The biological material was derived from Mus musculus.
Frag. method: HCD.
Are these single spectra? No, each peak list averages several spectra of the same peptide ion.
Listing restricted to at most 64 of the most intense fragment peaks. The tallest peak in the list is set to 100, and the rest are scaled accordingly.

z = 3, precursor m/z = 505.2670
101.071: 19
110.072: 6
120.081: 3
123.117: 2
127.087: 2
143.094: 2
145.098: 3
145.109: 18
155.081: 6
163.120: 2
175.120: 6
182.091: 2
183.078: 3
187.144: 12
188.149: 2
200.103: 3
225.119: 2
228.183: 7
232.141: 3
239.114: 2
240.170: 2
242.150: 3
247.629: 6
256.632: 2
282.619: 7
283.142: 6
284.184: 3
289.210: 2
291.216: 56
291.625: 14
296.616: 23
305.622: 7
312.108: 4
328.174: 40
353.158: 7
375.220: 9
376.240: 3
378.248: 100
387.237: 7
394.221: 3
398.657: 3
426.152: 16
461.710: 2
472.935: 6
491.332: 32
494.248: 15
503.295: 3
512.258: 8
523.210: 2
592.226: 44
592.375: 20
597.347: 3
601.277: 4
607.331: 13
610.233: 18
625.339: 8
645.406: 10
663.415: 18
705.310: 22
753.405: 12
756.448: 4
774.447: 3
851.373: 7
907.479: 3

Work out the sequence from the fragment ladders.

With m/z 505.2670 and charge 3+, the precursor has a neutral mass of 1512.779 Da.

y series | from C-terminus | start H2O + H+ (19.018):
y1 291.216: +272.198 = K(+144.10)
y2 378.248: +87.032 = S
y3 491.332: +113.084 = L/I
y4 592.375: +101.043 = T
y5 663.415: +71.040 = A
Delta mass, final y ion to intact peptide (MH+): 850.37 = a gap that this step does not resolve

The b ions, taken from the N-terminus, build up from a proton (1.007):
b1 312.108: +311.101 = S(+79.97) with the terminal +144.10
b2 426.152: +114.044 = N
b3 523.210: +97.058 = P
b4 610.233: +87.023 = S
b6 851.373: +241.140 = a gap that fits L/I + Q (order open)

Partial sequence: [iTRAQ4plex]-S[Phospho]NPS<241.140>ATLSK[iTRAQ4plex]. Each L may be isoleucine.

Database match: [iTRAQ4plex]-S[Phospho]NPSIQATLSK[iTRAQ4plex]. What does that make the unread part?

241.140: IQ, 241.143 by calculation
The whole peptide comes to 1512.779 Da, against 1512.779 measured.

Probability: 99%
Peak labels: y1 +K[iTRAQ4plex] (291.216), y2 +S (378.248), y3 +L (491.332), y4 +T (592.375), y5 +A (663.415), b1 +[iTRAQ4plex]-S[Phospho] (312.108), b2 +N (426.152), b3 +P (523.210), b4 +S (610.233), b6 +IQ (851.373), y5-H2O (645.406), y6-NH3 (774.447), y6-H2O^2 (387.237), b2-H3PO4 (328.174), b4-H3PO4 (512.258), b4-H2O (592.226), b5-H3PO4 (625.339), b5-H2O (705.310), b6-H3PO4 (753.405), int. QA (200.103), int. IQ (242.150), Q immonium (101.071), intact tag (145.109)